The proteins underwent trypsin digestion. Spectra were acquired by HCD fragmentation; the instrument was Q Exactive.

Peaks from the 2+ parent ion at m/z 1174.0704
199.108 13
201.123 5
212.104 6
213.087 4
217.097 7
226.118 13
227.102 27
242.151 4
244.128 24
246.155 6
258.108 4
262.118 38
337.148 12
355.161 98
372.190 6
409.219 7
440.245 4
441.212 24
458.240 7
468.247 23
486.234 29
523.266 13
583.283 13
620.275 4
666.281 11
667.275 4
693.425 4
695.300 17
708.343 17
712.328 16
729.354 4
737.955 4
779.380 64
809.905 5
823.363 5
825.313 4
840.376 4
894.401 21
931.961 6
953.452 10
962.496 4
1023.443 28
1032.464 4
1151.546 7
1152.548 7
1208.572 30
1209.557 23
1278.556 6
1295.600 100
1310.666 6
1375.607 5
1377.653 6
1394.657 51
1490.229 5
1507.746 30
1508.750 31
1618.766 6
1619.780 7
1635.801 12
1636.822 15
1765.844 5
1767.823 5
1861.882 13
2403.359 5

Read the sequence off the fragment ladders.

Taking the precursor at m/z 1174.0704 with its charge of 2+, we get a neutral mass of 2346.126 Da.

Take water plus a proton (19.018) as the start and read the y series from the C-terminus:
y2 246.155: +227.137 = a gap consistent with A + R, or L/I + N, or Q + V
y3 409.219: +163.064 = Y
y4 523.266: +114.047 = N
y6 708.343: +185.077 = a gap consistent with A + N, or G + Q
y7 779.380: +71.037 = A
y8 894.401: +115.021 = D
y9 1023.443: +129.042 = E
y10 1151.546: +128.103 = K
y11 1208.572: +57.026 = G
y12 1295.600: +87.028 = S
y13 1394.657: +99.057 = V
y14 1507.746: +113.089 = L/I
y15 1635.801: +128.055 = Q
y17 1861.882: +226.081 = a gap consistent with E + P
Mass difference, last y ion to MH+: 485.25 = a gap (residues unknown)

The b-ion series, read from the N-terminus, with a start of 1.007 (one proton):
b? 372.190: +371.183 = a gap (residues unknown)
b? 486.234: +114.044 = N
b? 583.283: +97.049 = P
b? 712.328: +129.045 = E
b? 840.376: +128.048 = Q

Putting the steps together: {371.183}NPEQLVSGKEDA{185.077}NY{227.137}. This is not a full sequence. L stands for leucine or isoleucine, which have the same mass.

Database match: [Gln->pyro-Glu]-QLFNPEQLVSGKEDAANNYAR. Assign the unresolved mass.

371.183 = [Gln->pyro-Glu]-QLF (calculated 371.185)
185.077 = AN (calculated 185.080)
227.137 = AR (calculated 227.138)
Peptide mass: 2346.124 Da (calculated).

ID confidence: 0.99
What each peak is:
  199.11 internal-PE-CO
  212.10 internal-NP
  226.12 internal-VSG-H2O
  227.10 internal-PE
  242.15 internal-QL
  244.13 internal-VSG
  246.16 y2+
  258.11 internal-EQ
  262.12 internal-FN
  355.16 b3-NH3+
  372.19 b3+
  409.22 y3+
  458.24 a4+
  468.25 internal-PEQL
  486.23 b4+
  523.27 y4+
  583.28 b5+
  620.28 y5-NH3+
  695.30 b6-NH3+
  708.34 y6+
  712.33 b6+
  779.38 y7+
  809.91 y15-NH3++
  823.36 b7-NH3+
  840.38 b7+
  894.40 y8+
  1023.44 y9+
  1151.55 y10+
  1152.55 y10+ iso1
  1208.57 y11+
  1278.56 y12-NH3+
  1295.60 y12+
  1377.65 y13-NH3+
  1394.66 y13+
  1507.75 y14+
  1508.75 y14+ iso1
  1618.77 y15-NH3+
  1619.78 y15-NH3+ iso1
  1635.80 y15+
  1861.88 y17+